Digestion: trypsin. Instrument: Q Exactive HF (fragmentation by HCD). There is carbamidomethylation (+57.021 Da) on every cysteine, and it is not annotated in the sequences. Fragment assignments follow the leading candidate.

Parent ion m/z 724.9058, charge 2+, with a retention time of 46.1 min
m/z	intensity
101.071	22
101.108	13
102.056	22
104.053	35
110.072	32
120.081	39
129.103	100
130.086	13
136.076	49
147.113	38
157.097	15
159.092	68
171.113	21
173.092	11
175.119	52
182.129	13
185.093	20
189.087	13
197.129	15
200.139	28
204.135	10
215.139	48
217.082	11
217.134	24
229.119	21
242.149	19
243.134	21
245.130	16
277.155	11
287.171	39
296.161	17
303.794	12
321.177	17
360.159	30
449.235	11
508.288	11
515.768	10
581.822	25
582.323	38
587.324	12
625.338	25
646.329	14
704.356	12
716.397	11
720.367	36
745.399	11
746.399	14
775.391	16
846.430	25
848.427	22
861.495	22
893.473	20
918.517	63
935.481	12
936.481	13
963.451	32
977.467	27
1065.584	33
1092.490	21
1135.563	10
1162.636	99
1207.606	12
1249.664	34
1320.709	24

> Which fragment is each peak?
175.12: y1 +R; 861.50: y8; 918.52: y9 +G; 1065.58: y10 +F; 1162.64: y11 +P; 581.82: y11++; 1249.66: y12 +S; 625.34: y12++; 1320.71: y13 +A; 200.14: b2 +KA; 287.17: b3 +S; 182.13: b2-H2O; 101.11: a1; 716.40: precursor-NH3++; 120.08: imm. F

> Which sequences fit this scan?
KASPFGGGFINVVR
Estimated confidence: confident, 99%